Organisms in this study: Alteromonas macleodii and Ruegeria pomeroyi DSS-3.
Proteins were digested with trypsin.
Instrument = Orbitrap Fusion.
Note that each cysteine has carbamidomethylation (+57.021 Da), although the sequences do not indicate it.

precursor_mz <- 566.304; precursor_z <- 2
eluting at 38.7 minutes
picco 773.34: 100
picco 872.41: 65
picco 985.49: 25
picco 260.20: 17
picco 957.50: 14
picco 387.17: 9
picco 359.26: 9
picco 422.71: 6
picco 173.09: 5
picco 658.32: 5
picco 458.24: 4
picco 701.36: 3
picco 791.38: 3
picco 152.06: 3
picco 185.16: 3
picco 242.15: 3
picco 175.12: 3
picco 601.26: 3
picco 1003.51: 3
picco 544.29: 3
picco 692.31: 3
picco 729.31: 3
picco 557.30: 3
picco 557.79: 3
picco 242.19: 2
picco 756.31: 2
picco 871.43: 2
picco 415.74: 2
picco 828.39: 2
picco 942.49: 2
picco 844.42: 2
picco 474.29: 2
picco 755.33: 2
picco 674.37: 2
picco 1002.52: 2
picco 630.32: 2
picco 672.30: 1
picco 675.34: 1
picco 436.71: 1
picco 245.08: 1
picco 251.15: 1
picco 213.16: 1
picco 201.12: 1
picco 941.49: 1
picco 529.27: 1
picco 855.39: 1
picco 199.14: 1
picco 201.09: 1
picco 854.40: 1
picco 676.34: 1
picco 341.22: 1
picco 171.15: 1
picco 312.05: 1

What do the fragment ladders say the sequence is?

Since the precursor at m/z 566.304 has charge 2+, its neutral mass is 1130.593 Da.

Here is the y series, read from the C-terminus and starting from water plus a proton (19.018):
y2 260.20: +241.18 = a mass that would fit K + L/I
y3 359.26: +99.06 = V
y4 474.29: +115.03 = D
y6 674.37: +200.08 = a mass that would fit A + E
Mass difference, last y ion to MH+: 457.23 = an unassigned stretch

b fragments, read from the N-terminus, starting with one proton (1.007):
b2 173.09: +172.08 = a mass that would fit A + T
b4 458.24: +285.15 = a mass that would fit E + R, or V + W
b5 529.27: +71.03 = A
b6 658.32: +129.05 = E
b7 773.34: +115.02 = D
b8 872.41: +99.07 = V
b9 985.49: +113.08 = L/I
The gap from the last b ion to the whole peptide (MH+, less water) is 128.10, which corresponds to K

From these steps alone: [172.08 Da][285.15 Da]AEDVLK. Mass does not tell L from I, so L stands for either.

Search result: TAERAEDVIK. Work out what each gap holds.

Gap 172.08 -> TA (172.085)
Gap 285.15 -> ER (285.144)
Total: 1130.593 Da calculated, 1130.593 Da from the precursor.

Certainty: 99%
Ion assignments: 173.09 b2; 185.16 internal VI-28; 201.09 internal AE; 213.16 internal VI; 242.19 y2-18; 245.08 internal ED; 260.20 y2; 359.26 y3; 387.17 b7^2+; 415.74 y7^2+; 436.71 b8^2+; 458.24 b4; 474.29 y4; 529.27 b5; 557.30 precursor-18^2+; 557.79 precursor-17^2+; 630.32 a6; 658.32 b6; 674.37 y6; 755.33 b7-18; 756.31 b7-17; 773.34 b7; 844.42 a8; 854.40 b8-18; 855.39 b8-18 isotope; 872.41 b8; 942.49 y8-17; 957.50 a9; 985.49 b9
Probably mixed in: AGLVVGCDGRK [z=2] - 242.15 b3; 341.22 b4; 692.31 y6; 791.38 y7